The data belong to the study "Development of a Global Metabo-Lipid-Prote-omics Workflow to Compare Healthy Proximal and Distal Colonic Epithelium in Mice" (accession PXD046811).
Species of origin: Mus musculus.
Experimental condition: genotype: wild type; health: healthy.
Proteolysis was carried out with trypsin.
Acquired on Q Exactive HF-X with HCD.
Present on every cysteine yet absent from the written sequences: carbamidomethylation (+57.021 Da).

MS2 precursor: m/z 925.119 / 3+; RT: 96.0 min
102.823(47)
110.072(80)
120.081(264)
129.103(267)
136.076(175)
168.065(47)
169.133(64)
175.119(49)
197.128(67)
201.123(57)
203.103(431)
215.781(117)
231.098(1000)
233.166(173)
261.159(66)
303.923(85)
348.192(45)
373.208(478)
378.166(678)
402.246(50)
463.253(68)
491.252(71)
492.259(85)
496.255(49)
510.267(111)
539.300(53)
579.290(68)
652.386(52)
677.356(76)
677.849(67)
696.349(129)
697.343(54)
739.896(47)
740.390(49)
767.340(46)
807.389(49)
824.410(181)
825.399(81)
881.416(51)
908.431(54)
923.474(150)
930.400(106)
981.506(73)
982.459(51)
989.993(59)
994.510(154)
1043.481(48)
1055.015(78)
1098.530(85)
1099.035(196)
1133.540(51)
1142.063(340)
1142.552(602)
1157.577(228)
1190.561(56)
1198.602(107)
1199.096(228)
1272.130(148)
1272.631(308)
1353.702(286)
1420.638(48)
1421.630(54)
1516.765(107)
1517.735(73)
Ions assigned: 373.208 (y3), 510.267 (y4), 696.349 (y5), 824.410 (y6), 923.474 (y7), 994.510 (y8), 1157.577 (y9), 579.290 (y9(2+)), 1353.702 (y11), 677.356 (y11(2+)), 1516.765 (y12), 1055.015 (y17(2+)), 1098.530 (y18(2+)), 1142.063 (y19(2+)), 1198.602 (y20(2+)), 1272.130 (y21(2+)), 231.098 (b2), 378.166 (b3), 491.252 (b4), 1420.638 (b12), 129.103 (y1-H2O), 492.259 (y4-H2O), 807.389 (y6-NH3), 1133.540 (y19-NH3(2+)), 881.416 (b15-H2O(2+)), 203.103 (a2), 463.253 (a4), 169.133 (PV-CO internal), 197.128 (PV internal), 201.123 (IS internal), 233.166 (FI-CO internal), 261.159 (FI internal), 348.192 (FIS internal), 496.255 (GFKY internal), 110.072 (H immonium), 120.081 (F immonium), 136.076 (Y immonium), 1099.035 (y18(2+) 13C), 1199.096 (y20(2+) 13C), 1272.631 (y21(2+) 13C), 1421.630 (b12 13C)
Match: TEFISSMEGFKYPVYAVQWHPEK
How sure: 99%
Mods: none | Chemical formula: C131H185N29O36S | Source protein: Gamma-glutamyl hydrolase (Ggh, Q9Z0L8) | Protein positions: 224-246 | Protein's organism: Mus musculus | Stretches of unproven order: T1-E2, M7-K11, P13-V14, P21-K23